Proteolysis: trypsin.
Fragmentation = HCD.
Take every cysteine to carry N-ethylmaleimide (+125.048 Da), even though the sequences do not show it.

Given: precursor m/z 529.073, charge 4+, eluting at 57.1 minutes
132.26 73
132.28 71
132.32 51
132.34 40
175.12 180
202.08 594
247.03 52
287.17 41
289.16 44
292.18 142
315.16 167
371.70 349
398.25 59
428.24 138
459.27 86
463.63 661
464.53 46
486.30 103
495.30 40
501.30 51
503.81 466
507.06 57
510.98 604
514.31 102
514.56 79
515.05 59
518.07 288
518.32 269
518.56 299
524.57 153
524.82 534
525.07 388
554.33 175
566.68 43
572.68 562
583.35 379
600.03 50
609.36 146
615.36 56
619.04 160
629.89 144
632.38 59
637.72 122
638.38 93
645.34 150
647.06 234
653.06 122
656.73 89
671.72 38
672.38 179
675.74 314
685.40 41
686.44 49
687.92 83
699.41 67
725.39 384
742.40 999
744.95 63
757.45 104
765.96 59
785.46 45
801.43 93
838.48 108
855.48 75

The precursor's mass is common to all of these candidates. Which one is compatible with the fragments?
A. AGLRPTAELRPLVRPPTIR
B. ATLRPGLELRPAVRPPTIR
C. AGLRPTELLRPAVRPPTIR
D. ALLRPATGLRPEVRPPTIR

Option C.

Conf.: 0.99
Ions assigned: 175.12 y1+, 292.18 y5++, 398.25 b4+, 463.63 y12+++, 486.30 y4+, 495.30 b5+, 503.81 y9++, 510.98 b14+++, 524.57 precursor-H2O++++, 524.82 precursor-NH3++++, 525.07 precursor-NH3++++ iso1, 554.33 b10++, 572.68 y15+++, 583.35 y5+, 609.36 b17+++, 629.89 y11-NH3++, 638.38 b12++, 647.06 b18+++, 686.44 y12-NH3++, 687.92 b13++, 725.39 b7+, 757.45 b14-NH3++, 765.96 b14++, 838.48 b8+
Probably mixed in: SNLPWGLNR (2+), giving 202.08 b2+, 289.16 y2+, 315.16 b3+, 459.27 y4+, 645.34 y5+, 742.40 y6+, 855.48 y7+